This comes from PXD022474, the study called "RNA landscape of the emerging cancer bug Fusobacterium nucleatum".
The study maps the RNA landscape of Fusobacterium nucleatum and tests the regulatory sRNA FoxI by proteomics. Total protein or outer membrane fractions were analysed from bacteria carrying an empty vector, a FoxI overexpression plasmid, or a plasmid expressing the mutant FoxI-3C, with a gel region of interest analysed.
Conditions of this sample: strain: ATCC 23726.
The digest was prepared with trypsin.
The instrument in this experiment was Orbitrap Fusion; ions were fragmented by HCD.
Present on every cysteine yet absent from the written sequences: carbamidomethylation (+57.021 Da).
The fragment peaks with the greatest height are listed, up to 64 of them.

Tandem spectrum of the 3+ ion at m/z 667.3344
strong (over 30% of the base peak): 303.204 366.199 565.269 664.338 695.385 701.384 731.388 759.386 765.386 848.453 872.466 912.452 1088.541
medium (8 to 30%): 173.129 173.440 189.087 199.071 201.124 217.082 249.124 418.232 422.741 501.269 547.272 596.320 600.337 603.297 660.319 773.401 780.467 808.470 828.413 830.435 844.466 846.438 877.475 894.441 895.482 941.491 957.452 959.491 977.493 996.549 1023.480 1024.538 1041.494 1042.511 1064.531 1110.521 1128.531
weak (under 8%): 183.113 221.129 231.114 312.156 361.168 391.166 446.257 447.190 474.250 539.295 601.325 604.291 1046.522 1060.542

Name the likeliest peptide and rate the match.
GM(+15.99)RIEGVLSEFTVM(+15.99)DGVK [high]

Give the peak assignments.
int. LS-CO: 173.129
int. LS-H2O: 183.113
int. SE-CO: 189.087
int. SE-H2O: 199.071
int. LS: 201.124
int. SE: 217.082
int. FT-CO: 221.129
int. FT-H2O: 231.114
int. FT: 249.124
y3: 303.204
b3: 361.168
y4: 418.232
a4: 446.257
b4: 474.250
y5-CH4SO: 501.269
b5-CH4SO: 539.295
y5: 565.269
b6-CH4SO: 596.320
y6-CH4SO: 600.337
b5: 603.297
b6: 660.319
y6: 664.338
b7-CH4SO: 695.385
y7-CH4SO: 701.384
a7: 731.388
b7: 759.386
y7: 765.386
b8-CH4SO: 808.470
y8-CH4SO: 848.453
b8: 872.466
y8-H2O: 894.441
y8: 912.452
b9-H2O: 941.491
b9: 959.491
y9-CH4SO: 977.493
y9-H2O: 1023.480
y9: 1041.494
y10-CH4SO: 1064.531
b10: 1088.541
y10-H2O: 1110.521
y10: 1128.531